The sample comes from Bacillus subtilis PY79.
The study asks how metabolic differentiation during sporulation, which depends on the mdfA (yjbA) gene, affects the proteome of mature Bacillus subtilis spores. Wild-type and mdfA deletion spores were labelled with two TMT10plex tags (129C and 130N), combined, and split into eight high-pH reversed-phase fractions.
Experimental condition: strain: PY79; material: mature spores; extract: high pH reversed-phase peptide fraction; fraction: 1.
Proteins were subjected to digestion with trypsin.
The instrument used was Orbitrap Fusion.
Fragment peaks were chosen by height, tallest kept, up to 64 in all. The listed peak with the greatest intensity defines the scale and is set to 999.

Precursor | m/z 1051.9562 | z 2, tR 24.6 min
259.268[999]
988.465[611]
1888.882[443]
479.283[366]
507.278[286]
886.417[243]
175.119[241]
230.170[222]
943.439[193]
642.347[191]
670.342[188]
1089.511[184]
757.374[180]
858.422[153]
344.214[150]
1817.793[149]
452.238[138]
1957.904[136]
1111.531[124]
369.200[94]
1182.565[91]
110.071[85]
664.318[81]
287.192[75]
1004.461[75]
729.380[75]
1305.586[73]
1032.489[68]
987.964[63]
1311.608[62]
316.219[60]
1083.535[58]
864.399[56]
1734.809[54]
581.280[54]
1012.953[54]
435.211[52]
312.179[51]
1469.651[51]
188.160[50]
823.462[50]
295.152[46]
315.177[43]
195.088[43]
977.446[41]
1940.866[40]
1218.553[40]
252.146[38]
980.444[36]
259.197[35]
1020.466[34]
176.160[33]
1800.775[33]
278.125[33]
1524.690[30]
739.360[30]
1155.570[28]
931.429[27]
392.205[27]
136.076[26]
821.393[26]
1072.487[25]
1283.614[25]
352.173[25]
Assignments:
| m/z | ion |
|---|---|
| 110.071 | immonium H |
| 136.076 | immonium Y |
| 175.119 | y1 |
| 230.170 | intact tag |
| 259.197 | a1 |
| 287.192 | b1 |
| 295.152 | y2-NH3 |
| 312.179 | y2 |
| 316.219 | a2 |
| 344.214 | b2 |
| 352.173 | y3-NH3 |
| 369.200 | y3 |
| 452.238 | y4-CH4SO |
| 479.283 | a3 |
| 507.278 | b3 |
| 581.280 | y5-CH4SO |
| 642.347 | a4 |
| 670.342 | b4 |
| 729.380 | a5 |
| 739.360 | b5-H2O |
| 757.374 | b5 |
| 858.422 | a6 |
| 886.417 | b6 |
| 943.439 | b7 |
| 1083.535 | a9 |
| 1111.531 | b9 |
| 1182.565 | b10 |
| 1283.614 | a11 |
| 1311.608 | b11 |
Call: [TMT6plex]-GGYYSEGPAAEM[Oxidation]EM[Oxidation]GHR (0.99)
Mods: a TMT 6/10/11-plex tag on the N-terminus, oxidation on M12 and oxidation on M14 | Elemental formula: C85[13C]4H132N23[15N]O31S2 | Monoisotopic mass: 2101.9036 Da | Share of listed intensity explained: 48% | Backbone bonds with an ion: 13 of 16 | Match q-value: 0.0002 | Source protein: FMN-dependent NADH:quinone oxidoreductase 2 (azoR2, O32224) | Location: 148-164 | Organism: Bacillus subtilis | Stretches of unproven order: P8-A9, M12-M14